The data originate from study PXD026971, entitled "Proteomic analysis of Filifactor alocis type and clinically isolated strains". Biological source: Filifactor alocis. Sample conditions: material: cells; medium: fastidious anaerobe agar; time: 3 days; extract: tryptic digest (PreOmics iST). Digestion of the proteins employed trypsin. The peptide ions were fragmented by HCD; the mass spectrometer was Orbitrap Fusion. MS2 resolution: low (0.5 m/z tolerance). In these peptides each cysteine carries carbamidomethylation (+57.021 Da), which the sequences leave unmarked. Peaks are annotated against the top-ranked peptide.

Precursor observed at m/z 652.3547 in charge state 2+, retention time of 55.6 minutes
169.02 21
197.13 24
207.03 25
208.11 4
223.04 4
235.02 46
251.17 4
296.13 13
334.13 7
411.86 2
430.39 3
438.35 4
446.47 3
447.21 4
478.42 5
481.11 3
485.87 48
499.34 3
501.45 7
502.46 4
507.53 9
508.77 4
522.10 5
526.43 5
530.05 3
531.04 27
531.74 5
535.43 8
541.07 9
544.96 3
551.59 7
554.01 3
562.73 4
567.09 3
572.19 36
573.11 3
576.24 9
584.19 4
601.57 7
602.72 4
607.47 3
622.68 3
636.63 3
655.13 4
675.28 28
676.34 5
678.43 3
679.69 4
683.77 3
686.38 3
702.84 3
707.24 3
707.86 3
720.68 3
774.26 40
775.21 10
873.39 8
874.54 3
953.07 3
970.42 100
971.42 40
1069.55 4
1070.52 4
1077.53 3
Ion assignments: a_2+ = 207.03, b_2+ = 235.02, b_3+ = 334.13, y_4+ = 447.21, y_9++ = 485.87, y_10++ = 535.43, y_5+ = 576.24, y_6+ = 675.28, y_6+ isotope = 676.34, y_7+ = 774.26, y_7+ isotope = 775.21, y_8+ = 873.39, y_8+ isotope = 874.54, y_9+ = 970.42, y_9+ isotope = 971.42, y_10+ = 1069.55
Candidates, best first:
1. AYVPVVVEQSGR [very high]
PTMs: none
Formula: C58H94N16O18
Bonds covered: 7 of 11
Organism: Filifactor alocis
Cleavage: one end was not made by the enzyme